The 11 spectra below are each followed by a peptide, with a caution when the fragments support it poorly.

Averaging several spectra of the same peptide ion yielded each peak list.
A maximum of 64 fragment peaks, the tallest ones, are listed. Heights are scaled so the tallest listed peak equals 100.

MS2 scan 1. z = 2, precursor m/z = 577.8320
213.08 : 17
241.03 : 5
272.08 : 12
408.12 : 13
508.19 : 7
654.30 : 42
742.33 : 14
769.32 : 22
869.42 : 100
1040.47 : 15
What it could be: {"VWDPVLVAGAK": 0.60}
Peaks accounted for:
869.42 y9

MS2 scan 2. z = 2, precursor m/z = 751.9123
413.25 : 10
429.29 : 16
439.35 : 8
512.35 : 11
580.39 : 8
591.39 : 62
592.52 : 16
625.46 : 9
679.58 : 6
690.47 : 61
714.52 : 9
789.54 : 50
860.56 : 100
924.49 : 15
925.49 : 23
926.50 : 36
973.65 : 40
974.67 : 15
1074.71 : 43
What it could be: {"VSGGQTLAVVGVSGSGK": 0.90}
Calculated mass: 1501.8100 Da
Peaks accounted for:
429.29 b5
512.35 b6-H2O
591.39 y7
592.52 y7 iso1
625.46 b7-H2O
690.47 y8
714.52 b8
789.54 y9
860.56 y10
973.65 y11
974.67 y11 iso1
1074.71 y12

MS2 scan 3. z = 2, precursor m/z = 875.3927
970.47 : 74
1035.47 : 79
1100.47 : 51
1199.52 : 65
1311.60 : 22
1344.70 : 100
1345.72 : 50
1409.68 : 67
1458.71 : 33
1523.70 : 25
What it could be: {"VQNPIVEM[Oxidation]DGDEMTR": 0.40, "VQNPIVEMDGDEM[Oxidation]TR": 0.20}
The site of the modification is ambiguous.
Peaks accounted for for the leading candidate:
970.47 y8
1311.60 y11

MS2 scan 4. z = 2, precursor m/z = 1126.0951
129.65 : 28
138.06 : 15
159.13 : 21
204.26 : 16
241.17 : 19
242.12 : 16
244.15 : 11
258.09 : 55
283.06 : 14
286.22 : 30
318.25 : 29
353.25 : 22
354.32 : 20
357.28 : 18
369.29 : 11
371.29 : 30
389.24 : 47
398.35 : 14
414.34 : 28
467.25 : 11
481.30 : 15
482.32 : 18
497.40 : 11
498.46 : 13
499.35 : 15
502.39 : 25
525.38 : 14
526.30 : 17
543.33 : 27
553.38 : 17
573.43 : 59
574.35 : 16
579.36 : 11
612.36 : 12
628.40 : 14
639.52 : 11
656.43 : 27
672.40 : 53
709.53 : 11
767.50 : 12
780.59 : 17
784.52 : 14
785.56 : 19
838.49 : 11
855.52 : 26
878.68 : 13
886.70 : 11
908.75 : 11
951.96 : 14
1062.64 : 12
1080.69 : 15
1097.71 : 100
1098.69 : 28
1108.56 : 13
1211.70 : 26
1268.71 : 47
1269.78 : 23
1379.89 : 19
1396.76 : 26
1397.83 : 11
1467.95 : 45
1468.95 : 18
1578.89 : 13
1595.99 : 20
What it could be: {"WVQELQAQGNPNTIVALAGNK": 0.99}
Calculated mass: 2250.1757 Da
Peaks accounted for:
244.15 y2-NH3
258.09 a2
286.22 b2
318.25 y3
371.29 y4-H2O
389.24 y4
414.34 b3
502.39 y5
525.38 b4-H2O
526.30 b4-NH3
543.33 b4
573.43 y6
574.35 y6 iso1
628.40 a5
639.52 b5-NH3
656.43 b5
672.40 y7
767.50 y8-H2O or b6-NH3
784.52 b6
785.56 y8
838.49 b7-NH3
855.52 b7
886.70 y9
1080.69 y11-NH3
1097.71 y11
1098.69 y11 iso1
1211.70 y12
1268.71 y13
1269.78 y13 iso1
1396.76 y14
1397.83 y14 iso1
1467.95 y15
1468.95 y15 iso1
1578.89 y16-NH3
1595.99 y16

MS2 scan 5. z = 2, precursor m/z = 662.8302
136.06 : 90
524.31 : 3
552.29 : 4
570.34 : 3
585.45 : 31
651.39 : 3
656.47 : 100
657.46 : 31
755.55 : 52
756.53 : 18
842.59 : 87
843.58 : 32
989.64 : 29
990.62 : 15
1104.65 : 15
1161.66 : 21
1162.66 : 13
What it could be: {"YGDFSVAEIAPR": 0.99}
Calculated mass: 1323.6459 Da
Peaks accounted for:
552.29 b5-H2O
570.34 b5
585.45 y5
651.39 b6-H2O
656.47 y6
657.46 y6 iso1
755.55 y7
756.53 y7 iso1
842.59 y8
843.58 y8 iso1
989.64 y9
990.62 y9 iso1
1104.65 y10
1161.66 y11
1162.66 y11 iso1

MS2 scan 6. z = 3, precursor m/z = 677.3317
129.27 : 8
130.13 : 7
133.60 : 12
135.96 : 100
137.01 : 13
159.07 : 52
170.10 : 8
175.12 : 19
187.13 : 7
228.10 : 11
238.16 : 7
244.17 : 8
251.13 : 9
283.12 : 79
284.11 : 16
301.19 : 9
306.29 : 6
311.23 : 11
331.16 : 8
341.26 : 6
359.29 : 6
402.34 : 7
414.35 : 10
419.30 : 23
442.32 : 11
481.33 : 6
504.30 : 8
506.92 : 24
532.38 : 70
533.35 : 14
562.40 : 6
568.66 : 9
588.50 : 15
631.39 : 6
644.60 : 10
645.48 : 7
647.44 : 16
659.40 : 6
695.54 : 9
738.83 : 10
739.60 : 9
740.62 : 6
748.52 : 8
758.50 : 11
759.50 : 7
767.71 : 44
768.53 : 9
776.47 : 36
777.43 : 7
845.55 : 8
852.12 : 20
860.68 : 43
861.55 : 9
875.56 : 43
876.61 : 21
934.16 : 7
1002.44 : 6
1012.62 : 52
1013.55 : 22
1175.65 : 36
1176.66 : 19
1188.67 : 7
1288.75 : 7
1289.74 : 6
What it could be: {"YFWGSTLYHVEDLPFR": 0.99}
Calculated mass: 2028.9734 Da
Peaks accounted for:
135.96 imm. Y
159.07 imm. W
175.12 y1
283.12 a2
311.23 b2
402.34 y3-NH3
419.30 y3
506.92 y8++
532.38 y4
533.35 y4 iso1
588.50 y9++
647.44 y5
695.54 y11++
738.83 y12++
758.50 y13-H2O++ or y6-H2O
767.71 y13++
776.47 y6
777.43 y6 iso1
860.68 y14++
875.56 y7
876.61 y7 iso1
934.16 y15++
1012.62 y8
1013.55 y8 iso1
1175.65 y9
1176.66 y9 iso1
1288.75 y10
1289.74 y10 iso1

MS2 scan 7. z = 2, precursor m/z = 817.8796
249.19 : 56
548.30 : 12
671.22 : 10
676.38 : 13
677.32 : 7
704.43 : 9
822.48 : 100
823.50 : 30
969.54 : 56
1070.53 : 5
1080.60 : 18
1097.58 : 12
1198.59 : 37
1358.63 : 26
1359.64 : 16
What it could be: {"YLC[Carbamidomethyl]TQFPDDGYKK": 0.90}
Calculated mass: 1633.7446 Da
Peaks accounted for:
249.19 a2
822.48 y7
823.50 y7 iso1
969.54 y8
1080.60 y9-NH3
1097.58 y9
1198.59 y10
1358.63 y11
1359.64 y11 iso1

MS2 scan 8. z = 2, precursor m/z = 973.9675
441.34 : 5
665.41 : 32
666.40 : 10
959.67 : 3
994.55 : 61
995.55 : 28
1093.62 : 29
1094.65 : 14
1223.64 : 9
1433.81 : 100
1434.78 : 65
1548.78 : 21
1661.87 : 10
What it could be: {"VWLDPNEVSEISMANSR": 0.90}
Calculated mass: 1945.9204 Da
Protein: Large ribosomal subunit protein eL19 (RPL19, Q08066)
Peaks accounted for:
665.41 y6
666.40 y6 iso1
994.55 y9
995.55 y9 iso1
1093.62 y10
1094.65 y10 iso1
1433.81 y13
1434.78 y13 iso1
1548.78 y14
1661.87 y15

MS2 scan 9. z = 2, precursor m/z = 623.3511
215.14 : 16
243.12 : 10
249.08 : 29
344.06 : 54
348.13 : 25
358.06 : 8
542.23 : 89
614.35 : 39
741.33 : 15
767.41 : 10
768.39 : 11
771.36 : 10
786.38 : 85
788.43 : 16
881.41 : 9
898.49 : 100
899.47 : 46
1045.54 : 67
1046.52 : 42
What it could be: {"VTFLTAAGNVPR": 0.90}
Calculated mass: 1244.6877 Da
Peaks accounted for:
348.13 b3
542.23 y5
614.35 precursor-H2O++
767.41 y8-H2O
768.39 y8-NH3
881.41 y9-NH3
898.49 y9
899.47 y9 iso1
1045.54 y10
1046.52 y10 iso1

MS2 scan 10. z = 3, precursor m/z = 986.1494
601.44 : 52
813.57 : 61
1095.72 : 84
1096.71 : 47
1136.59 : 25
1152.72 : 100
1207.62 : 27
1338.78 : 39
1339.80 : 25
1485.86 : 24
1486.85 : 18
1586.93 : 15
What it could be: {"WNHSEGTPQVAYTFDAGPNAVLIAQNR": 0.90}
Calculated mass: 2955.4264 Da
Peaks accounted for:
601.44 y5
813.57 y7
1095.72 y10
1096.71 y10 iso1
1136.59 b10
1152.72 y11
1207.62 b11
1338.78 y13
1339.80 y13 iso1
1485.86 y14
1486.85 y14 iso1
1586.93 y15

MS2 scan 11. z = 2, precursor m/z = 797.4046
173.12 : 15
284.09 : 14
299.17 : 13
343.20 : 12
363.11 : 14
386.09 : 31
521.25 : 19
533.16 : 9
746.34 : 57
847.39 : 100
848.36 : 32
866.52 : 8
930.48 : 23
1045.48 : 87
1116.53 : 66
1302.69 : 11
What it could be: {"YGAWAVVTGATDGIGR": 0.90}
Calculated mass: 1592.7947 Da
Peaks accounted for:
521.25 a5
746.34 y8
847.39 y9
1045.48 y11
1116.53 y12
1302.69 y13

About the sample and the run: Species: Zea mays. Precursors were fragmented using HCD. Expect fragment mass errors of up to 0.5 m/z.